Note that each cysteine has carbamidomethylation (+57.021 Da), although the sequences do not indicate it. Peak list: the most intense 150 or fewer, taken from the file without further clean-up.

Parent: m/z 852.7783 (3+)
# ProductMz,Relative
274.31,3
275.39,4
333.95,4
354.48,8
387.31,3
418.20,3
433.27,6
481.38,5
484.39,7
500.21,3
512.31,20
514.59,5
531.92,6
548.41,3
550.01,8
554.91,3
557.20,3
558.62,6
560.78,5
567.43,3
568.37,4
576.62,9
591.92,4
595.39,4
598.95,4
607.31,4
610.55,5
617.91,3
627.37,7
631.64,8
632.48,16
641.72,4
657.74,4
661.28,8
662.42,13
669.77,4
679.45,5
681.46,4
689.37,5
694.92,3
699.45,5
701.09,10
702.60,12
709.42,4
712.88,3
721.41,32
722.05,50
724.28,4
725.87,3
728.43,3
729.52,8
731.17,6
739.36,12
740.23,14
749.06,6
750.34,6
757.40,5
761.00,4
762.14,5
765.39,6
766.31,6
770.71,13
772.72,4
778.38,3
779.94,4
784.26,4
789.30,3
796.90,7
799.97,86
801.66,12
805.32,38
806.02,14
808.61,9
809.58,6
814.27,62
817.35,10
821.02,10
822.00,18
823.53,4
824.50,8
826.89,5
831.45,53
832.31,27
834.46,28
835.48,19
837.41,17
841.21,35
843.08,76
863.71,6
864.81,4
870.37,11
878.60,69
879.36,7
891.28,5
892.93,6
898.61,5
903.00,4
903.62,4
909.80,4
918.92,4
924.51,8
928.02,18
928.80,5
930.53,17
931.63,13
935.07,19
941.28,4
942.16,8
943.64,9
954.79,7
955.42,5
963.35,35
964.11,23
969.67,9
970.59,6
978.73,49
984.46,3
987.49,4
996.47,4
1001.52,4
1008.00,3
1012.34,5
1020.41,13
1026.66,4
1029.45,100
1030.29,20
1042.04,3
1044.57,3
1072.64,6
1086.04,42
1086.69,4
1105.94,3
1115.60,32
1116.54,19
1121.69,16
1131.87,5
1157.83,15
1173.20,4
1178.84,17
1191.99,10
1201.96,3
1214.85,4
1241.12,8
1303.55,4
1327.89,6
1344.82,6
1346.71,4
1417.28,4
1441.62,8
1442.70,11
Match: SNNAITSIASRPDNGGAVEAPFIVR
Chance of being right: 0.99
Next best: none
Mods: none; Elemental formula: C109H178N34O37; Calculated monoisotopic mass: 2555.3092 Da; Cleavages seen: 13 of 24; Measured neutral mass: 2555.313 Da
Annotated peaks:
1029.45  y20^2
843.08  y16^2
878.60  y17^2
814.27  b17^2
831.45  y7
978.73  y19^2
963.35  b20^2
1115.60  y11 or b11
721.41  y14^2 or b14^2
832.31  y7+i
935.07  y18^2
928.02  b19^2
930.53  y8
702.60  y6
1191.99  b24^2
969.67  y19-18^2
1344.82  y13
1001.52  y9
500.21  b5
274.31  y2

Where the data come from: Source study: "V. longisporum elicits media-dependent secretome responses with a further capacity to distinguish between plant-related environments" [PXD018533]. Sample source (organism): Verticillium longisporum. Supernatant proteins precipitated with TCA/acetone, separated by 12% SDS-PAGE, lanes cut into ten slices, in-gel trypsin digestion; C18 PepMap nano-LC with LTQ Velos Pro MS/MS; Proteome Discoverer Sequest/Mascot search, spectral counting. The sample: strain: Vl43; material: culture supernatant (exoproteome); medium: simulated xylem medium; time: 4 days in test medium after 4 days pre-culture. The proteins underwent trypsin digestion. Measured on LTQ Orbitrap Velos (CID). Fragments were measured at unit resolution, so match them within 0.5 m/z.